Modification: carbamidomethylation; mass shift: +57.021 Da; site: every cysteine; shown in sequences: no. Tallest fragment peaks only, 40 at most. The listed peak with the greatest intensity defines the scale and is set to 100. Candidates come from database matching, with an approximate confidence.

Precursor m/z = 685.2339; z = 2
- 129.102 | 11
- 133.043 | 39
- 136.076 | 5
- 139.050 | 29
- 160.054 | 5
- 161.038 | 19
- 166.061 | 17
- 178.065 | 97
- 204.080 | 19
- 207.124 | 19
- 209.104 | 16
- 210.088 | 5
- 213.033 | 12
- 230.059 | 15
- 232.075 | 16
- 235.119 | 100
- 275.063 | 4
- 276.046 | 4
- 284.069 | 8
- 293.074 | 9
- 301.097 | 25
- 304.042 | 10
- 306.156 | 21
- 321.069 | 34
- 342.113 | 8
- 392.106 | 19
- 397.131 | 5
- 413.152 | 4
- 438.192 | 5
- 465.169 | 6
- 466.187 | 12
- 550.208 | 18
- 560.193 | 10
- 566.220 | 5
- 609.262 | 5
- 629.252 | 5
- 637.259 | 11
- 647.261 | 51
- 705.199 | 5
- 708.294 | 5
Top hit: CCATDDPHACY - high, 99%
Modifications: only the fixed ones
Formula: C53H76N16O21S3
Theoretical neutral mass: 1368.4533 Da
Error: -0.0 ppm
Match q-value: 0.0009
Precursor neutral mass: 1368.453 Da
Residues the ladder does not order: T4-D6, C10-Y11
Fragment assignments:
342.11 y2 +CY
413.15 y3 +A
550.21 y4 +H
647.26 y5 +P
321.07 b2 +CC
392.11 b3 +A
705.20 b6-H2O
133.04 a1
293.07 a2
306.16 int PHA
465.17 int DDPH
466.19 int PHAC
136.08 immonium Y

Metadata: The proteins underwent trypsin digestion. Data were collected with HCD fragmentation on Q Exactive.